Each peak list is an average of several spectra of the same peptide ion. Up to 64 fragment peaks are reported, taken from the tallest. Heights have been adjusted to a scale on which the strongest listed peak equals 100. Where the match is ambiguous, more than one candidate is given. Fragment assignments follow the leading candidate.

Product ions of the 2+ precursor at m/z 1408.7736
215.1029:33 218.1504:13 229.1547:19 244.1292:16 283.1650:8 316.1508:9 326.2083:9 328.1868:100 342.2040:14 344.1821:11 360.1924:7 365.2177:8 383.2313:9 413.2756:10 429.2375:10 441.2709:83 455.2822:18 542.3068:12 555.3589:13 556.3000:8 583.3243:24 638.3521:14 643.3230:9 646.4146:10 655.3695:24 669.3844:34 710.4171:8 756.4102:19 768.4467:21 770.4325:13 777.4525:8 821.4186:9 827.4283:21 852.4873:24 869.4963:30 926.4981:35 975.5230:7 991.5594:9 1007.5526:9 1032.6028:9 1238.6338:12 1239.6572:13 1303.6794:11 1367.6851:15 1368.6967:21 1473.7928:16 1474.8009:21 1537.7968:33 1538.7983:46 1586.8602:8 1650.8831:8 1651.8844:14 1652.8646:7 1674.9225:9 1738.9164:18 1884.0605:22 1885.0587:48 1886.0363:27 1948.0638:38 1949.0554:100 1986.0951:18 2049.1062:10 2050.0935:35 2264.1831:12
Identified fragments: y2 +AK 218.1504 | y6 646.4146 | y7 +M 777.4525 | y12 1238.6338 | y13 +E 1367.6851 | y15 +GI 1537.7968 | y16 +L 1650.8831 | y19 +PLS 1948.0638 | y20 +T 2049.1062 | b2 +DV 215.1029 | b3 +L 328.1868 | b4 +L 441.2709 | b6 +LD 669.3844 | b7 +V 768.4467 | b8 +T 869.4963 | y13-CH4SO 1303.6794 | y15-CH4SO 1473.7928 | y19-CH4SO 1884.0605 | a4 413.2756 | int. DVT 316.1508 | int. LLD 342.2040 | int. IET 344.1821 | int. LDVT 429.2375 | int. LLLD 455.2822 | y12 M+1 1239.6572 | y13 M+1 1368.6967 | y15-CH4SO M+1 1474.8009 | y15 M+1 1538.7983 | y16 M+1 1651.8844 | y16 M+2 1652.8646 | y19-CH4SO M+1 1885.0587 | y19-CH4SO M+2 1886.0363
Suggested sequence: DVLLLDVTPLSLGIETM[+15.9949]GGVMTTLIAK - 0.95
Molecular formula: C125H218N28O40S2
Calculated monoisotopic mass: 2815.5327 Da
Explained intensity: 59%
Bond coverage: 13 of 26
Protein match: Chaperone protein DnaK (dnaK, P0A6Y8)
Species: Escherichia coli

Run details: The sample under study is from Escherichia coli. Fragmentation mode: HCD.